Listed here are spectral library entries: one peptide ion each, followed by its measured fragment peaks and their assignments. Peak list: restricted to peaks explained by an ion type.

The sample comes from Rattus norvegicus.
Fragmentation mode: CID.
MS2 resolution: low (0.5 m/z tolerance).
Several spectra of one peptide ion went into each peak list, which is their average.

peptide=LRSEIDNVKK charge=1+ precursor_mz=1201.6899
599.40 2 b5
714.40 100 b6
715.50 15 b6 isotope
927.50 4 b8
928.60 1 b8 isotope
932.50 5 y8
1037.60 3 b9-H2O
1055.60 63 b9
1056.60 18 b9 isotope
1183.60 71 prec-H2O
Reliability: high

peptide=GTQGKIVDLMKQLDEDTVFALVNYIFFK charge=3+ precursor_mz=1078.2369
441.40 15 y3
554.40 6 y4
684.50 5 b7
717.30 7 y5
764.50 10 b14^2
831.40 18 y6
850.50 9 y21^3
886.70 12 b16^2
930.50 28 y7
931.40 8 y7 isotope
937.20 8 b17^2
977.60 13 b18-H2O^2
986.50 46 b18^2
1043.60 23 y8 or b10
1051.20 9 b19-H2O^2
1060.30 38 b19^2
1114.60 17 y9
1152.40 71 b21^2
1171.60 7 b11
1201.70 44 b22^2
1217.90 8 y20^2
1258.80 16 b23^2
1261.70 37 y10
1262.70 17 y10 isotope
1340.00 15 b24^2
1360.70 7 y11
1387.80 9 b25-H2O^2
1396.90 100 b25^2
1470.40 34 b26^2
1543.80 11 b27^2
Reliability: high